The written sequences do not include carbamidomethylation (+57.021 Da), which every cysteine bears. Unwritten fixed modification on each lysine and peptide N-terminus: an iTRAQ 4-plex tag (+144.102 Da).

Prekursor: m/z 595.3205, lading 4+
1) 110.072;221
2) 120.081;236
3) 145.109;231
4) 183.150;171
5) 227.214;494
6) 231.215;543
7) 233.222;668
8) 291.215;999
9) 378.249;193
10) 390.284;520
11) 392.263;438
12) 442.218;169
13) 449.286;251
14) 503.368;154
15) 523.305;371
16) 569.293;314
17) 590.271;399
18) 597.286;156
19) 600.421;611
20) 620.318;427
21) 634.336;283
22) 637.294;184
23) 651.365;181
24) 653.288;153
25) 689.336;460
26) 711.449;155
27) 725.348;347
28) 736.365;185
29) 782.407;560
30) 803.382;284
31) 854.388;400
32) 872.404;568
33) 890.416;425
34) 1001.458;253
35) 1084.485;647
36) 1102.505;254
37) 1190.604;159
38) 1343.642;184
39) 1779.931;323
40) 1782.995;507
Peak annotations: nothing assigned
Sequence: none found
Precursor neutral mass: 2377.253 Da

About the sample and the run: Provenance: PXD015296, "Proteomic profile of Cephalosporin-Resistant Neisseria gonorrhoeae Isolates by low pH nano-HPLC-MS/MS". Taxon: Neisseria gonorrhoeae. The study compares the whole-cell proteomes of three extended-spectrum cephalosporin-resistant Neisseria gonorrhoeae clinical isolates with the susceptible reference strain ATCC 49226 to explore resistance mechanisms. All four strains were labelled with iTRAQ 4plex, mixed, and fractionated by high-pH reversed-phase chromatography before low-pH nano-LC-MS/MS. Experimental condition: material: cells; medium: GC agar; time: 20 h growth; extract: whole-cell lysate, tryptic peptides; itraq channels: reference strain ATCC 49226 (114) and three cephalosporin-resistant clinical isolates (115, 116, 117). Proteolytic enzyme: trypsin. MS used: Q Exactive.